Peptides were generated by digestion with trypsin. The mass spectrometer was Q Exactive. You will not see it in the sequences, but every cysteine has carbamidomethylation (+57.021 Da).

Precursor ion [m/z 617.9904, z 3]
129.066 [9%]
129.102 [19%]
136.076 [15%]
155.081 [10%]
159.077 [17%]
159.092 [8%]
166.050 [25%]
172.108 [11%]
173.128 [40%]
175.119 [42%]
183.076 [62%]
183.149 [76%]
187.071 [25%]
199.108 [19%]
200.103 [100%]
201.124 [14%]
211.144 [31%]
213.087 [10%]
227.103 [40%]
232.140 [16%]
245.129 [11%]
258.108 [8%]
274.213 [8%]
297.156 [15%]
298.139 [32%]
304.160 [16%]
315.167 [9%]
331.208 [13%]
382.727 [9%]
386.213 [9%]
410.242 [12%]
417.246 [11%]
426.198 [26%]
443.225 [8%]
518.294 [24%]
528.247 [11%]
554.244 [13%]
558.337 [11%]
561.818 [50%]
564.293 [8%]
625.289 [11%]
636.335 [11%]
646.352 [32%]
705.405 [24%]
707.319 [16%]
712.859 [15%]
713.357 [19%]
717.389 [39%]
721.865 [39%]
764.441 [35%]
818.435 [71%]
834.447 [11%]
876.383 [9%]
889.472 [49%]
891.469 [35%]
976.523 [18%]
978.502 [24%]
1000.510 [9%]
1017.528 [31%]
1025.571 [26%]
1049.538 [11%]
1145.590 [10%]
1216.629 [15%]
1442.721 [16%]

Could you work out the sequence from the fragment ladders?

At charge 3+, a precursor m/z of 617.9904 gives a neutral mass of 1850.949 Da.

y ladder as read from the C-terminus, with water plus a proton (19.018) as the base:
y1 175.119: +156.101 = R
y2 304.160: +129.041 = E
y3 417.246: +113.086 = L/I
y4 518.294: +101.048 = T
y5 646.352: +128.058 = Q
y6 717.389: +71.037 = A
y7 818.435: +101.046 = T
y8 889.472: +71.037 = A
y9 1017.528: +128.056 = Q
y10 1145.590: +128.062 = Q
y11 1216.629: +71.039 = A
y13 1442.721: +226.092 = possibly E + P (order not shown)
What remains between the final y ion and the whole peptide (MH+)? 409.24 = an unresolved gap

Start at 1.007 (a proton) and follow the b series from the N-terminus:
b2 200.103: +199.096 = possibly A + Q (order not shown)
b3 297.156: +97.053 = P
b4 410.242: +113.086 = L/I
b6 636.335: +226.093 = possibly E + P (order not shown)

These singly charged ions give only part of the sequence: <199.096>PL<226.093>AQQATAQTLER. L stands for leucine or isoleucine, which have the same mass.

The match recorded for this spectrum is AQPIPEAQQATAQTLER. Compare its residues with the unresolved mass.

199.096 Da is AQ, whose residues add up to 199.096.
226.093 Da is PE, whose residues add up to 226.095.
Its calculated mass is 1850.949 Da, and the precursor gives 1850.949.

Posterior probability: 99%
Peak assignments:
200.103: b2
183.149: internal PI-CO
818.435: y7
183.076: b2-NH3
889.472: y8
175.119: y1
227.103: internal PE
717.389: y6
721.865: y13²⁺
298.139: internal PEA
646.352: y5
1017.528: y9
211.144: internal PI
426.198: internal PEAQ
518.294: y4
199.108: internal PE-CO
713.357: y13-NH3²⁺
1442.721: y13
304.160: y2
1216.629: y11
297.156: b3
712.859: y13-H2O²⁺
410.242: b4
636.335: b6
417.246: y3
625.289: internal PEAQQA
172.108: a2
1145.590: y10
315.167: y5-NH3²⁺
1000.510: y9-NH3
564.293: y10-H2O²⁺